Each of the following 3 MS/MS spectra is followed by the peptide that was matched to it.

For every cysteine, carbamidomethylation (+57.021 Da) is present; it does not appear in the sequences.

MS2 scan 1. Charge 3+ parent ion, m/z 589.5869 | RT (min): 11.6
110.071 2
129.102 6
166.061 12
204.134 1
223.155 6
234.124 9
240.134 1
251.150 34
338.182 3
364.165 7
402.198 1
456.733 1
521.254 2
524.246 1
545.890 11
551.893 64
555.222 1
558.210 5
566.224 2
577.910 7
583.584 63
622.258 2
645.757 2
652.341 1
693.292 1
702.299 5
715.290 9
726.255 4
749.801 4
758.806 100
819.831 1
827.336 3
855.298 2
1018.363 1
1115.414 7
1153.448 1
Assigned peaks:
y2+ +GK	204.134
y3+ +C	364.165
y5+ +SD	566.224
y6+ +C	726.255
y7+ +E	855.298
y8+ +Y	1018.363
y9+ +P	1115.414
y9++	558.210
y10++ +K	622.258
y12++ +GE	715.290
y13++ +S	758.806
y14++ +H	827.336
y14+++	551.893
b2+ +IH	251.150
b3+ +S	338.182
b5+ +GE	524.246
b6+ +K	652.341
b8++ +PY	456.733
b9++ +E	521.254
b12++ +CSD	702.299
y1-H2O+	129.102
y13-H2O++	749.801
b12-H2O++	693.292
a2+	223.155
prec-H2O+++	583.584
SGEK internal	402.198
H immonium	110.071
Possible identities: {"IHSGEKPYECSDCGK": "confident"}

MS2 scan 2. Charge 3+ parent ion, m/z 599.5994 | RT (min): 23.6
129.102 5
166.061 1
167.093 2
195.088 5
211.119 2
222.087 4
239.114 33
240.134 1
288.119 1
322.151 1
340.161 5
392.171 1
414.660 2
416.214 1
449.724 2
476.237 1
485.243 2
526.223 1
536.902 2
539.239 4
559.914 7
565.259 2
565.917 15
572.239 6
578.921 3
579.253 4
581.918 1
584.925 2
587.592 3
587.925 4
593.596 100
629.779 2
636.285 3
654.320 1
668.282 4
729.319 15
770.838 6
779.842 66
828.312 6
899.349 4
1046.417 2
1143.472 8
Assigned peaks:
y3+ +CGR	392.171
y4+ +F	539.239
y5+ +E	668.282
y6+ +C	828.312
y6++	414.660
y7+ +A	899.349
y8+ +F	1046.417
y9+ +P	1143.472
y9++	572.239
y10++ +K	636.285
y12++ +GE	729.319
y13++ +T	779.842
y14+++ +H	565.917
b2+ +TH	239.114
b3+ +T	340.161
b5+ +GE	526.223
b6+ +K	654.320
b8++ +PF	449.724
b9++ +A	485.243
b10++ +C	565.259
b11++ +E	629.779
y13-H2O++	770.838
b3-H2O+	322.151
b9-H2O++	476.237
a2+	211.119
prec-H2O+++	593.596
TGE internal	288.119
TGEK internal	416.214
Possible identities: {"THTGEKPFACEFCGR": "confident"}

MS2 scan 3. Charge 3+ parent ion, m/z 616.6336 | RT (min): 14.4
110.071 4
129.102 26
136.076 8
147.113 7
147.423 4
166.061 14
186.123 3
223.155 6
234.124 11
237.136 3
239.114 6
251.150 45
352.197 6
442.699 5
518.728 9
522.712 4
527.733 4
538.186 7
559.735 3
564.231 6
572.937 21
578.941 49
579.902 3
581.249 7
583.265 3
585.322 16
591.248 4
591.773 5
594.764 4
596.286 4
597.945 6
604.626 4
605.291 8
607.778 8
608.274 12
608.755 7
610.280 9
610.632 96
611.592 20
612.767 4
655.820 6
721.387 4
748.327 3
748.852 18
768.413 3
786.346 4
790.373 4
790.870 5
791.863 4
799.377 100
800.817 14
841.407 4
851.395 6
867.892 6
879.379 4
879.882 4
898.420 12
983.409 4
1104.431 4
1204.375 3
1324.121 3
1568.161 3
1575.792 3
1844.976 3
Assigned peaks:
y1+ +K	147.113
y9++	591.773
y10++ +K	655.820
y12++ +GE	748.852
y13++ +T	799.377
y14+++ +H	578.941
b2+ +IH	251.150
b3+ +T	352.197
b14++	851.395
y1-H2O+	129.102
y9-NH3++	583.265
y13-H2O++	790.373
y13-NH3++	790.870
a2+	223.155
prec-H2O+++	610.632
HT internal	239.114
H immonium	110.071
Y immonium	136.076
Possible identities: {"IHTGEKPYRCGLCEK": "probable"}

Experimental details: The sample: run type: standard. The experiment used HCD for fragmentation. Source: synthetic peptides.